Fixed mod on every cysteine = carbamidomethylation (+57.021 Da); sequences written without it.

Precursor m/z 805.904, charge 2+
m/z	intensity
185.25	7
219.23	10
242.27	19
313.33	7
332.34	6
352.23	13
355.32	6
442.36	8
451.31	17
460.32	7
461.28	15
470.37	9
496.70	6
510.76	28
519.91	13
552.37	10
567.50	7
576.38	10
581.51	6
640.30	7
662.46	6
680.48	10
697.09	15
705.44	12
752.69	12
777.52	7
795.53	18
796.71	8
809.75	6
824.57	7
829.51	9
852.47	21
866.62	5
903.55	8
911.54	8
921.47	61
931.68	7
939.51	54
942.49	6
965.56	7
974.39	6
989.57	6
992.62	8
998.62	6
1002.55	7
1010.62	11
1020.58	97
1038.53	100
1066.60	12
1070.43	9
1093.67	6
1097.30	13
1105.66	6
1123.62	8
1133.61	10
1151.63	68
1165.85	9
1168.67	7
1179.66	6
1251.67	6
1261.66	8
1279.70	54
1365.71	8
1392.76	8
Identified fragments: 219.23 = y2 +AE, 332.34 = y3 +L, 460.32 = y4 +Q, 931.68 = y9, 352.23 = b3 +DVH, 451.31 = b4 +V, 552.37 = b5 +T, 680.48 = b6 +Q, 795.53 = b7 +N[Deamidated], 852.47 = b8 +G, 939.51 = b9 +S, 470.37 = b9²⁺, 1038.53 = b10 +V, 519.91 = b10²⁺, 1151.63 = b11 +I, 576.38 = b11²⁺, 1279.70 = b12 +Q, 1392.76 = b13 +L, 697.09 = b13²⁺, 442.36 = y4-H2O, 662.46 = b6-H2O, 777.52 = b7-H2O, 921.47 = b9-H2O, 1020.58 = b10-H2O, 1133.61 = b11-H2O, 1261.66 = b12-H2O, 911.54 = a9, 1010.62 = a10, 1123.62 = a11, 1251.67 = a12, 796.71 = b7 isotope
Peptide call: DVHVTQN[Deamidated]GSVIQLAE
ID confidence: 0.99
Runners-up: none in contention
Elemental formula: C68H111N19O26
Calculated mass: 1609.7948 Da
Bond coverage: 11 of 14
Residues whose order the peaks leave open: D1-H3, A14-E15

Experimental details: Conditions of this sample: run type: fraction series; organism: Candidatus Nanohaloarchaeum antarcticus with Halorubrum lacusprofundi (enrichment co-culture); material: cells (whole cell protein extract); extract: SDS-PAGE gel slice, in-gel trypsin digest; fraction: gel slice 52-95 kDa. Cleaved with trypsin. The instrument used was Orbitrap Fusion Lumos. Fragment m/z values are accurate only to about 0.5.